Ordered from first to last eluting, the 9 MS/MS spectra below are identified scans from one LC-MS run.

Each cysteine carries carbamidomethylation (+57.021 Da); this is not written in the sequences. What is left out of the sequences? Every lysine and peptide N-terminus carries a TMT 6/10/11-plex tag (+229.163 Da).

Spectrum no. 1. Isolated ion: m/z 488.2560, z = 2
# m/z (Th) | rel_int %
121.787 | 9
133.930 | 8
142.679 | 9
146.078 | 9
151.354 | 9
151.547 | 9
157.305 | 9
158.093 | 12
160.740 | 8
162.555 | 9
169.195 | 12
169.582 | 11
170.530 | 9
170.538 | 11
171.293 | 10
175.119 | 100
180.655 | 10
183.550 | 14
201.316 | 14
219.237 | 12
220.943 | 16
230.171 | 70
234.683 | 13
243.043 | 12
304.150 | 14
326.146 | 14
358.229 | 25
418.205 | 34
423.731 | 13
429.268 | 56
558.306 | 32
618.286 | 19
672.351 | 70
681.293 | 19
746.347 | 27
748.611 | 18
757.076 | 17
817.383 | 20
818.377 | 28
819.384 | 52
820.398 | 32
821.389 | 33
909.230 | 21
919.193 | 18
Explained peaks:
175.119 y1 +R
418.205 y4 +GGE
618.286 y6 +AE
358.229 b1 +Q
429.268 b2 +A
558.306 b3 +E
672.351 b5 +GG
158.093 y1-NH3
230.171 intact tag
Sequence: QAEGGER - 0.90
PTMs: only the fixed ones; Mass error: -1.0 ppm; Cleavages seen: 5 of 6; Observed mass: 974.497 Da

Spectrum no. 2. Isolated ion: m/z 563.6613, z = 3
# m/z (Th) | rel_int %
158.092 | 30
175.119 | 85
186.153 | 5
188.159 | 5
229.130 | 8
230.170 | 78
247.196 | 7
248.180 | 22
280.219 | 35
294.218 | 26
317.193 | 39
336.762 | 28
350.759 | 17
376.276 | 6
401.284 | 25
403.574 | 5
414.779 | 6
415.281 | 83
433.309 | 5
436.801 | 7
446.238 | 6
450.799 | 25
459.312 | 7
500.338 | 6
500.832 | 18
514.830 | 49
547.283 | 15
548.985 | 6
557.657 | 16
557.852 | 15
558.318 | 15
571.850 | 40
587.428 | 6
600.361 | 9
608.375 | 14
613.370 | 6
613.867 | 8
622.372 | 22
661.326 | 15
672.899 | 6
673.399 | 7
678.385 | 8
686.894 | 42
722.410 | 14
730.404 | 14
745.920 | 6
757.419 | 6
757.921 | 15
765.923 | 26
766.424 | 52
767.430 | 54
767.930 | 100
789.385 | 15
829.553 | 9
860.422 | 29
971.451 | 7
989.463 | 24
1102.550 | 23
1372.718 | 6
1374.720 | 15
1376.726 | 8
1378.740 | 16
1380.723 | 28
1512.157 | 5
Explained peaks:
175.119 y1 +R
317.193 y3 +AA
446.238 y4 +E
547.283 y5 +T
661.326 y6 +N
789.385 y7 +Q
860.422 y8 +A
989.463 y9 +E
1102.550 y10 +L
587.428 b1 +K
294.218 b1 2+
350.759 b2 2+ +L
829.553 b3 +E
415.281 b3 2+
450.799 b4 2+ +A
514.830 b5 2+ +Q
571.850 b6 2+ +N
622.372 b7 2+ +T
686.894 b8 2+ +E
722.410 b9 2+ +A
158.092 y1-NH3
229.130 y2-NH3
971.451 y9-H2O
613.370 b7-H2O 2+
613.867 b7-NH3 2+
678.385 b8-NH3 2+
557.657 precursor-H2O 3+
230.170 intact tag
Sequence: KLEAQNTEAAR - 0.99
PTMs: only the fixed ones; Mass error: -0.1 ppm; Cleavages seen: 10 of 10; Observed mass: 1687.962 Da

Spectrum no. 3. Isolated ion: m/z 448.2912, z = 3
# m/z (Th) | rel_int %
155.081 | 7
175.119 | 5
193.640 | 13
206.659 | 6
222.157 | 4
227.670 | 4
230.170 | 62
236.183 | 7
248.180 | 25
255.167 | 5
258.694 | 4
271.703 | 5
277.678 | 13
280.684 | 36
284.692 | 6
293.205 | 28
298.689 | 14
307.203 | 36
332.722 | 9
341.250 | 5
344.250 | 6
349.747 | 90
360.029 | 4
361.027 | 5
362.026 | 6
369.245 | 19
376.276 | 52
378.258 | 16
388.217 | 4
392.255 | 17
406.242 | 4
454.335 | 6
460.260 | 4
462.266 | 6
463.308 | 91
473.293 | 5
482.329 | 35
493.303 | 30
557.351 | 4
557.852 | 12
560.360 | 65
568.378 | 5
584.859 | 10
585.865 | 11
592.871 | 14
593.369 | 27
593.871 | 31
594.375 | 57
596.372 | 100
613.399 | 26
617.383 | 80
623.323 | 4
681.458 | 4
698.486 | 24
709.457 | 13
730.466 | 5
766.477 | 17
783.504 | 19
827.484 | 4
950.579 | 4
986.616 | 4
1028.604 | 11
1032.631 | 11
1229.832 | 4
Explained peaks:
376.276 y1 +K
463.308 y2 +S
560.360 y3 +P
280.684 y3 2+
617.383 y4 +G
730.466 y5 +I
193.640 b1 2+ +R
613.399 b3 +LN
307.203 b3 2+
783.504 b5 +IG
392.255 b5 2+
827.484 y6-NH3
482.329 b2-NH3
596.372 b3-NH3
298.689 b3-NH3 2+
709.457 b4-NH3
766.477 b5-NH3
155.081 int. GP
230.170 intact tag
Sequence: RLNIGPSK - 0.99
PTMs: only the fixed ones; Mass error: +1.5 ppm; Cleavages seen: 6 of 7; Observed mass: 1341.852 Da

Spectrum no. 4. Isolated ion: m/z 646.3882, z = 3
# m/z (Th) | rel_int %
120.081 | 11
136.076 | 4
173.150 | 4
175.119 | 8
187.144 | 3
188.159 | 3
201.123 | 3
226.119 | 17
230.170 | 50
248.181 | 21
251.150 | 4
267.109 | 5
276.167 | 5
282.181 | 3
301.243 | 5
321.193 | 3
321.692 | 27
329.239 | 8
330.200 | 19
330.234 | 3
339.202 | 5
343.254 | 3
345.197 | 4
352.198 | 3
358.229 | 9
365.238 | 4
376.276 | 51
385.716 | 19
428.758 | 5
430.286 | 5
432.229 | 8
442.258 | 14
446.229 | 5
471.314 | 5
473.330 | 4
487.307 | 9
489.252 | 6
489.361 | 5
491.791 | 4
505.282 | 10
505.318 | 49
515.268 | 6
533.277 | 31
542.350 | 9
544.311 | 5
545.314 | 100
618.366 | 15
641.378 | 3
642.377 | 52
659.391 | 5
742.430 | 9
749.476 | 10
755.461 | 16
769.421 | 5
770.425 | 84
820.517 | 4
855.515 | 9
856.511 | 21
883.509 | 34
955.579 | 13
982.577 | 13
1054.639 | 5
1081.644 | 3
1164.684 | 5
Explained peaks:
376.276 y1 +K
505.318 y2 +E
321.692 y3 2+ +H
755.461 y4 +L
856.511 y5 +T
428.758 y5 2+
955.579 y6 +V
1054.639 y7 +V
329.239 b1 +V
430.286 b2 +T
545.314 b3 +D
770.425 b5 +PQ
883.509 b6 +L
982.577 b7 +V
1081.644 b8 +V
487.307 y2-H2O
1164.684 b9-H2O
301.243 a1
742.430 a5
855.515 a6
201.123 int. VT
226.119 int. PQ
251.150 int. LH
267.109 int. HE
339.202 int. PQL
352.198 int. TLH
230.170 intact tag
Sequence: VTDPQLVVTLHEK - 0.99
PTMs: only the fixed ones; Mass error: +1.5 ppm; Cleavages seen: 11 of 12; Observed mass: 1936.143 Da

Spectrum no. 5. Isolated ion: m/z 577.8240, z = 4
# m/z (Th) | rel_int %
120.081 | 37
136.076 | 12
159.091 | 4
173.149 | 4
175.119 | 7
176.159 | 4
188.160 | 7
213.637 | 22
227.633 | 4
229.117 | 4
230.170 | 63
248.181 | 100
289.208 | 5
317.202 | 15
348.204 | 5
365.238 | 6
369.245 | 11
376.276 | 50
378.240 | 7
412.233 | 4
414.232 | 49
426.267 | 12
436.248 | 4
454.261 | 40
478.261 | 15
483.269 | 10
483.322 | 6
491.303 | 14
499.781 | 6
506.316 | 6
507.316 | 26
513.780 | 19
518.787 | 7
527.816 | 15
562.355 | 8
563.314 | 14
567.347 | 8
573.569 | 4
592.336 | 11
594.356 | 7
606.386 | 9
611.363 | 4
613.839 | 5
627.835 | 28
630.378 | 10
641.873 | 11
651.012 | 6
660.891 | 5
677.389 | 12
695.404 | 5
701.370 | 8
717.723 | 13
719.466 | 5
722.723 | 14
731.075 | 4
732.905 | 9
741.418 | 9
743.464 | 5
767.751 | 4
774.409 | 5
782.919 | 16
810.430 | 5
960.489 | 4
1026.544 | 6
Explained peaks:
376.276 y1 +K
491.303 y2 +D
527.816 y6 2+
592.336 y7 2+ +E
641.873 y8 2+ +V
677.389 y9 2+ +A
741.418 y10 2+ +Q
483.322 b2 +RP
414.232 b5 2+ +QTD
478.261 b6 2+ +Q
1026.544 b7 +A
513.780 b7 2+
563.314 b8 2+ +V
627.835 b9 2+ +E
701.370 b10 2+ +F
630.378 y3-NH3
743.464 y4-NH3
732.905 y10-NH3 2+
594.356 b3-NH3
695.404 b4-NH3
348.204 b4-NH3 2+
810.430 b5-NH3
573.569 precursor-NH3 4+
229.117 int. VE
120.081 Imm-F
230.170 intact tag
Sequence: RPQTDQAVEFFIRDK - 0.99
PTMs: only the fixed ones; Mass error: -3.1 ppm; Cleavages seen: 9 of 14; Observed mass: 2307.267 Da

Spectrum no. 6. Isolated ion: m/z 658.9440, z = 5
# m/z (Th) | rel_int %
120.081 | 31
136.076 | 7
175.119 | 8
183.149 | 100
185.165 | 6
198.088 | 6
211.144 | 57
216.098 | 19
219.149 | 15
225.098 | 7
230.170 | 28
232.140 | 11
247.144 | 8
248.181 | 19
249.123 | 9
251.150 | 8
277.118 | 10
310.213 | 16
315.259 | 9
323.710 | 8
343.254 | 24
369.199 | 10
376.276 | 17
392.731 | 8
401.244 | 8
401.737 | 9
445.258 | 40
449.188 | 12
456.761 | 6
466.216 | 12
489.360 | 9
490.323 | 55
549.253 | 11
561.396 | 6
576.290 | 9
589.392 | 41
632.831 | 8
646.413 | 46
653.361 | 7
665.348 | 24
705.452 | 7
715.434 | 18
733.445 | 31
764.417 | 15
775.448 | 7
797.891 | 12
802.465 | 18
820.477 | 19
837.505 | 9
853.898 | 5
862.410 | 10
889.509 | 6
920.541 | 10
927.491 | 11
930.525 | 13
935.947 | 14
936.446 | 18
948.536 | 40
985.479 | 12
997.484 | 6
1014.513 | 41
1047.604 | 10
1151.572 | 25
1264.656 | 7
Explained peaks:
175.119 y1 +R
232.140 y2 +G
369.199 y3 +H
343.254 b1 +I
490.323 b2 +F
589.392 b3 +V
646.413 b4 +G
733.445 b5 +S
820.477 b6 +S
948.536 b7 +Q
1047.604 b8 +V
466.216 y4-NH3
665.348 y6-CH4SO
764.417 y7-CH4SO
1014.513 y9-CH4SO
1151.572 y10-CH4SO
1264.656 y11-CH4SO
715.434 b5-H2O
802.465 b6-H2O
930.525 b7-H2O
315.259 a1
561.396 a3
705.452 a5
920.541 a7
310.213 int. VPI
120.081 Imm-F
136.076 Imm-Y
230.170 intact tag
Sequence: IFVGSSQVPIVFENTDLHSYVVM(ox)NHGR - 0.90
PTMs: oxidation on M23; Mass error: +2.4 ppm; Cleavages seen: 11 of 26; Observed mass: 3289.684 Da

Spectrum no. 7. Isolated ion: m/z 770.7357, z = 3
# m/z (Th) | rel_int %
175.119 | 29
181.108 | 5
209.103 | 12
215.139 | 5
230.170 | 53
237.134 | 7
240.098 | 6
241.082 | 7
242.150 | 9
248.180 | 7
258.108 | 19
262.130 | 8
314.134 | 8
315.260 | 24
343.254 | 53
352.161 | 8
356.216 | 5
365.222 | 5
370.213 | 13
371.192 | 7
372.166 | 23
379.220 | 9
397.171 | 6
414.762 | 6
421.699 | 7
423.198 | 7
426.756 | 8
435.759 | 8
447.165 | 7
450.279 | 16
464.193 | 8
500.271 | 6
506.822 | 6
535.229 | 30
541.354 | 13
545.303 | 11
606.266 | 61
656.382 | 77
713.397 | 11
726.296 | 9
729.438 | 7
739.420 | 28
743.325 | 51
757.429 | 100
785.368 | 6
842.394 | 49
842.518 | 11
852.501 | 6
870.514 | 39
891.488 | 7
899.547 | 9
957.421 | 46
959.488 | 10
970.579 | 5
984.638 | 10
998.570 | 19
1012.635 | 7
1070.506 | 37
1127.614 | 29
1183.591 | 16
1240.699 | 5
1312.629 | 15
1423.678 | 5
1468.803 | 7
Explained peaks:
175.119 y1 +R
464.193 y3 +CE
535.229 y4 +A
606.266 y5 +A
743.325 y6 +H
372.166 y6 2+
842.394 y7 +V
421.699 y7 2+
957.421 y8 +D
1070.506 y9 +L
1183.591 y10 +L
1312.629 y11 +E
343.254 b1 +L
541.354 b3 +PT
656.382 b4 +D
757.429 b5 +T
870.514 b6 +L
998.570 b7 +Q
1127.614 b8 +E
1240.699 b9 +L
1468.803 b11 +LD
447.165 y3-NH3
726.296 y6-NH3
739.420 b5-H2O
852.501 b6-H2O
315.260 a1
729.438 a5
842.518 a6
970.579 a7
181.108 int. HA-CO
209.103 int. HA
215.139 int. TL
237.134 int. VH
240.098 int. QE-H2O
242.150 int. LQ
258.108 int. QE
314.134 int. PTD
352.161 int. DVH
356.216 int. ELL
371.192 int. LQE
423.198 int. DVHA
230.170 intact tag
Sequence: LPTDTLQELLDVHAACER - 0.99
PTMs: only the fixed ones; Mass error: -1.5 ppm; Cleavages seen: 15 of 17; Observed mass: 2309.185 Da

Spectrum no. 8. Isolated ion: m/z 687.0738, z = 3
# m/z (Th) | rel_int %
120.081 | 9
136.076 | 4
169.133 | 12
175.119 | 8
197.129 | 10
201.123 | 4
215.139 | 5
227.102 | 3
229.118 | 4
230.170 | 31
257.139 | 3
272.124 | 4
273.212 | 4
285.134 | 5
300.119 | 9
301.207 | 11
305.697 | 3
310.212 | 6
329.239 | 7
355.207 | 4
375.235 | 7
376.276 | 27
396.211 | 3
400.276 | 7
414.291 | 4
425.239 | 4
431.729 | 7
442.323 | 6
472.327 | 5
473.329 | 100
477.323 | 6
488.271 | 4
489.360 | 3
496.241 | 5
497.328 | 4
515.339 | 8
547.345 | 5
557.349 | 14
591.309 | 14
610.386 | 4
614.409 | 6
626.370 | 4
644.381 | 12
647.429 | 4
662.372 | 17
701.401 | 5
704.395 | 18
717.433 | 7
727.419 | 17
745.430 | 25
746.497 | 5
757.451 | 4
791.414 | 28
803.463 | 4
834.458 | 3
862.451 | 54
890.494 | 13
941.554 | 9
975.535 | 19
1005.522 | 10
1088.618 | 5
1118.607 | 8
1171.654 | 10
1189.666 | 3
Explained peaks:
376.276 y1 +K
473.329 y2 +P
610.386 y3 +H
305.697 y3 2+
757.451 y4 +F
301.207 b1 +A
400.276 b2 +V
547.345 b3 +F
662.372 b4 +D
791.414 b5 +E
862.451 b6 +A
975.535 b7 +I
1088.618 b8 +L
1189.666 b9 +T
1171.654 b9-H2O
273.212 a1
834.458 a6
197.129 int. LT-H2O
215.139 int. LT
257.139 int. FH-CO
285.134 int. FH
120.081 Imm-F
230.170 intact tag
Sequence: AVFDEAILTIFHPK - 0.99
PTMs: only the fixed ones; Mass error: +3.7 ppm; Cleavages seen: 13 of 13; Observed mass: 2058.200 Da

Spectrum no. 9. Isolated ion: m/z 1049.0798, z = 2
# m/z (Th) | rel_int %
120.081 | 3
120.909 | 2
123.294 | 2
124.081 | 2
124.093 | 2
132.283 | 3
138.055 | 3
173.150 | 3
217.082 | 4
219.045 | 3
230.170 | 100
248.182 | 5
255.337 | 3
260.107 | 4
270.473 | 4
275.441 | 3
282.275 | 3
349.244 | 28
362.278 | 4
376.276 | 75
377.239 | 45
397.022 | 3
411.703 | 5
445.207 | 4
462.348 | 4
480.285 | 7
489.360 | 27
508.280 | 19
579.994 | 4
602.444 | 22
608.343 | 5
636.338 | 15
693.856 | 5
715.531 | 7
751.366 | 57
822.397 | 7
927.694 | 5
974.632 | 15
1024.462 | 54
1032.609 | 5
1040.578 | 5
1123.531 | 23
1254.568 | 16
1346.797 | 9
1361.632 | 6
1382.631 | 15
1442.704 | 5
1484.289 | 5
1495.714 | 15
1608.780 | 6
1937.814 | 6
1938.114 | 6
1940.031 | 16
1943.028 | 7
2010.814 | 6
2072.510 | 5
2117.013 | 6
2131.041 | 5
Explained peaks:
376.276 y1 +K
489.360 y2 +L
602.444 y3 +L
715.531 y4 +L
974.632 y6 +MQ
1346.797 y10
377.239 b1 +F
508.280 b2 +M
636.338 b3 +Q
751.366 b4 +D
822.397 b5 +A
1024.462 b7 +SD
1123.531 b8 +V
1254.568 b9 +M
1382.631 b10 +Q
1495.714 b11 +L
349.244 a1
480.285 a2
608.343 a3
260.107 int. MQ
120.081 Imm-F
230.170 intact tag
Sequence: FMQDASDVMQLLLK - 0.99
PTMs: only the fixed ones; Mass error: +1.7 ppm; Cleavages seen: 12 of 13; Observed mass: 2096.145 Da

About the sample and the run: This one is from Homo sapiens. Experimental condition: material: lung tissue; clinical group: never-smoker lung adenocarcinoma without EGFR or ALK alteration; extract: tryptic peptides, high-pH reversed-phase fraction, global proteome; fraction: 21. Digested with trypsin. Mass spectrometer Q Exactive, fragmentation HCD.